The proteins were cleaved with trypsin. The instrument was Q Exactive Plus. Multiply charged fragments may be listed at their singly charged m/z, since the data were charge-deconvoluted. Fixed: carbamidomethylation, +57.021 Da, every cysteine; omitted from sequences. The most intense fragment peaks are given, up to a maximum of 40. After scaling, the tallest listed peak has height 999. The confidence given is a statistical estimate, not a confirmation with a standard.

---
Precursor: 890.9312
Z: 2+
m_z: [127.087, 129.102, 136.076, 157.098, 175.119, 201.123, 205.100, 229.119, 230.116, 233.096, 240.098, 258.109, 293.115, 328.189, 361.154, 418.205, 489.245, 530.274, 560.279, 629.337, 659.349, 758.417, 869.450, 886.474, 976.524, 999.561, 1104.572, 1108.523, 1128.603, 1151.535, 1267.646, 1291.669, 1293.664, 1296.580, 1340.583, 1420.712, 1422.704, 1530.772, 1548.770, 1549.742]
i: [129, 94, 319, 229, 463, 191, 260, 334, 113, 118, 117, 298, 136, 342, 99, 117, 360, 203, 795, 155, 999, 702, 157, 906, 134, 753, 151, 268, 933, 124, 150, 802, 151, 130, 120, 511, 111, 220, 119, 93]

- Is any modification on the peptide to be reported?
  No, there is none to report.

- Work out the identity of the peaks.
  immonium Y	136.076
y1	175.119
a2	205.100
int QE-CO	230.116
b2	233.096
int QE-H2O	240.098
int QE	258.109
int EY	293.115
b3	361.154
y3	418.205
y4	489.245
y5	560.279
y6	659.349
y7	758.417
y8-NH3	869.450
y8	886.474
y9	999.561
y10	1128.603
y11	1291.669
y12	1420.712
y13	1548.770

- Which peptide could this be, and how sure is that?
  TMQEYELQVVAAQDR - 99%

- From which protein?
  Pyridoxal kinase PdxY (pdxY, A0ABD0BJH4), residues 259 to 273.

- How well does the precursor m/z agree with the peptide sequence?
  Calc. m/z 890.9304, error +1.0 ppm.